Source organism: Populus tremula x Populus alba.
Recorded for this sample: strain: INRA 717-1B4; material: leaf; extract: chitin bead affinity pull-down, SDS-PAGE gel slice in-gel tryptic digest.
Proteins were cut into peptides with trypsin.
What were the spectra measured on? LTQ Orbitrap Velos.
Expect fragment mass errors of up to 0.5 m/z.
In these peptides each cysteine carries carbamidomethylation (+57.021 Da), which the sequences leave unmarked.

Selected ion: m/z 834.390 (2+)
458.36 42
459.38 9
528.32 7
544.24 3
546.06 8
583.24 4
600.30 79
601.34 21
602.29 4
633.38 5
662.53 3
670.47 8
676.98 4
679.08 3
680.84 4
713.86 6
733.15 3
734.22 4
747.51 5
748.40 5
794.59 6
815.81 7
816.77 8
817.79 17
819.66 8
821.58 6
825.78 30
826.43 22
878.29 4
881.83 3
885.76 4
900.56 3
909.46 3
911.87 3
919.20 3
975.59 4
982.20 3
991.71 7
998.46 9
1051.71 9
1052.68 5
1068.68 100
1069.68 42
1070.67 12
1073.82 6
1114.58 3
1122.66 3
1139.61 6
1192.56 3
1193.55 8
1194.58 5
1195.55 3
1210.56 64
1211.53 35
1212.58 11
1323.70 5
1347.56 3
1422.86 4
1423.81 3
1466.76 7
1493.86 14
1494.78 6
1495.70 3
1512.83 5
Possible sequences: {"SNNFDGLNNPDIVAR + a sodium ion in place of a proton (+21.982 Da) (site open)": "high"}
Observed mass: 1666.765 Da
Peak assignments:
458.36,y4
459.38,y4 isotope
583.24,b5-NH3
600.30,b5
601.34,b5 isotope
670.47,y6
676.98,y12++
825.78,p-H2O++
998.46,b9
1051.71,y10-NH3
1052.68,y10-NH3 isotope
1068.68,y10
1069.68,y10 isotope
1192.56,b11-H2O
1193.55,b11-NH3
1194.58,b11-NH3 isotope
1210.56,b11
1211.53,b11 isotope
1323.70,b12
1466.76,y13
1493.86,b14
1494.78,b14 isotope